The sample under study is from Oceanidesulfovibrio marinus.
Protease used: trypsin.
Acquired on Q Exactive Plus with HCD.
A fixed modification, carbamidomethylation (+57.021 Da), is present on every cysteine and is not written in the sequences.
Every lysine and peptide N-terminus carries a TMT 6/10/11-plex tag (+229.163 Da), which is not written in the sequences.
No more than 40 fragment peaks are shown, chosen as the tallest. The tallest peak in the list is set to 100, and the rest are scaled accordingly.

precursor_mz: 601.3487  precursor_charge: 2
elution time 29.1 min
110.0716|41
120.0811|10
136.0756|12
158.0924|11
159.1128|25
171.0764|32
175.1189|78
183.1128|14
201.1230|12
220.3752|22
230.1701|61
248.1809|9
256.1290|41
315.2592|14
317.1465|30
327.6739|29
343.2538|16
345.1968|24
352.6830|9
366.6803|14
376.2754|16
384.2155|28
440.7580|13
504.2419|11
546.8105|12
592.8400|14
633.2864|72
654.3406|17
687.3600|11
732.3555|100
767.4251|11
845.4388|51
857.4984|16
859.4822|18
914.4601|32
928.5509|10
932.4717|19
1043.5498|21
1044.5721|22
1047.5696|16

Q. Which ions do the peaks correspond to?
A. y1+ 175.1189, y7+ 857.4984, b1+ 345.1968, b4+ 654.3406, b4++ 327.6739, b5+ 767.4251, b5++ 384.2155, b6++ 440.7580, y1-NH3+ 158.0924, prec-NH3++ 592.8400, imm(H) 110.0716, imm(F) 120.0811, tag ion 230.1701

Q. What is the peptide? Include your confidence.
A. DTAHLLFR
Chance of being right: 0.99
Runners-up: n/a

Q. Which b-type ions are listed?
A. b1, b4, b5 and b6.